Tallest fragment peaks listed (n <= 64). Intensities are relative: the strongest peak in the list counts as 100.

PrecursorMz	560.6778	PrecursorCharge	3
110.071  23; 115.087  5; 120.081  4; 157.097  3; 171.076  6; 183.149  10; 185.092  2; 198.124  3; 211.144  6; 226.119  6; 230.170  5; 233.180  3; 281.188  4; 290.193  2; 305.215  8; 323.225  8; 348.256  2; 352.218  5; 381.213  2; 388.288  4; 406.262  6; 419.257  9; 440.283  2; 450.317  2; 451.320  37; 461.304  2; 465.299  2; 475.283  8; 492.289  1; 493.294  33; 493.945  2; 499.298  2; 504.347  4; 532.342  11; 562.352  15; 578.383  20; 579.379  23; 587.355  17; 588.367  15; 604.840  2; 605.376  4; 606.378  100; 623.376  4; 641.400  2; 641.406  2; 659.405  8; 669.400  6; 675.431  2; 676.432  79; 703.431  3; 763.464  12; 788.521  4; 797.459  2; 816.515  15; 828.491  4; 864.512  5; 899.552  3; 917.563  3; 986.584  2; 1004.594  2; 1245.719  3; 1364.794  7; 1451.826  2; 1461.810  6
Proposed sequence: (+304.21)-TSIPLTSPQK(+304.21)
Reliability: 0.99
Precursor error: +0.1 ppm
Intensity explained: 72%
From protein: Ganglioside GM2 activator (Gm2a, A0A8I6A5G9)
Position in protein: 98-107
Taxon: Rattus norvegicus
Precursor neutral mass: 1679.012 Da
Order not shown by the fragments: none
Matched peaks:
mz,ion
157.097,int(SP-CO)
183.149,int(IP-CO)
185.092,int(SP)
198.124,int(PQ-CO)
211.144,int(IP)
226.119,int(PQ)
290.193,y2²⁺
305.215,cleaved tag
406.262,b1
451.320,y1
465.299,a2
475.283,b2-H2O
493.294,b2
562.352,y2-NH3
578.383,a3
579.379,y2
588.367,b3-H2O
606.378,b3
659.405,y3-NH3
676.432,y3
703.431,b4
763.464,y4
788.521,a5
816.515,b5
864.512,y5
899.552,b6-H2O
917.563,b6
986.584,b7-H2O
1004.594,b7

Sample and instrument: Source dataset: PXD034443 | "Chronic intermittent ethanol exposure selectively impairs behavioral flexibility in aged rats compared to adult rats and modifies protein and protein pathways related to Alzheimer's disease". Species: Rattus norvegicus. The sample: material: hippocampus; time: aged (70 weeks old at start); tmt mix: ethanol gavage and water gavage rats; fraction: 12. enzyme=trypsin. Instrument of acquisition: Q Exactive HF.